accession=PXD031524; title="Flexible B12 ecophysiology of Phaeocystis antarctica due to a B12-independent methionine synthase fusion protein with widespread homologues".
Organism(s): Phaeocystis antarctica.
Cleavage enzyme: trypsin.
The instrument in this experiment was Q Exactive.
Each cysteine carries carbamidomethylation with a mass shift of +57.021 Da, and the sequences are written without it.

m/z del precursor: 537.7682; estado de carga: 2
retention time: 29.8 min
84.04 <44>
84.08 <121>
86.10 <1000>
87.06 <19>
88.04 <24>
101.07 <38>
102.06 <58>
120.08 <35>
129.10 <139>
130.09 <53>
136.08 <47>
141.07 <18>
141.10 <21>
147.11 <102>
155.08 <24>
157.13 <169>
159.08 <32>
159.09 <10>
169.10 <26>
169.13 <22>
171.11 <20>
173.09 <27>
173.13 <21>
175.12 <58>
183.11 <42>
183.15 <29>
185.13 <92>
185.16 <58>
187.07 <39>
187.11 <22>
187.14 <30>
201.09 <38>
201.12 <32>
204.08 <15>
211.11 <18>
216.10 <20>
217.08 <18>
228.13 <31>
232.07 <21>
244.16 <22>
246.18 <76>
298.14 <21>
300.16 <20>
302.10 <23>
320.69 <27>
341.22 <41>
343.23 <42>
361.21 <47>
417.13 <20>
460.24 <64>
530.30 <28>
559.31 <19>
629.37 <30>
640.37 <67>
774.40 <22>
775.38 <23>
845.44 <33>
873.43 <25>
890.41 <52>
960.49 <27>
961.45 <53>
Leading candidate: IADDEGIDVK (0.99)
Chemical formula: C45H75N11O19; Calculated mass: 1073.5241 Da; Share of listed intensity explained: 65%; Bonds covered: 6 of 9; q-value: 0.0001; Protein match: Mesencephalic astrocyte-derived neurotrophic factor homolog (PANT1444_LOCUS14308, A0A7S0EWZ5); Position in protein: 148-157; Taxon: Phaeocystis antarctica; Precursor neutral mass: 1073.522 Da; Order not fixed by the main ion series: D4-I7
Marked peaks: 84.04 immonium E-H2O, 84.08 immonium K-NH3, 86.10 immonium L/I, 88.04 immonium D, 102.06 immonium E, 129.10 y1-H2O, 130.09 y1-NH3, 147.11 y1, 157.13 a2, 159.08 internal-AD-CO, 171.11 internal-GI, 185.13 b2, 187.07 internal-AD, 246.18 y2, 300.16 b3, 302.10 internal-ADD, 361.21 y3, 417.13 internal-DDEG, 775.38 y7, 890.41 y8, 961.45 y9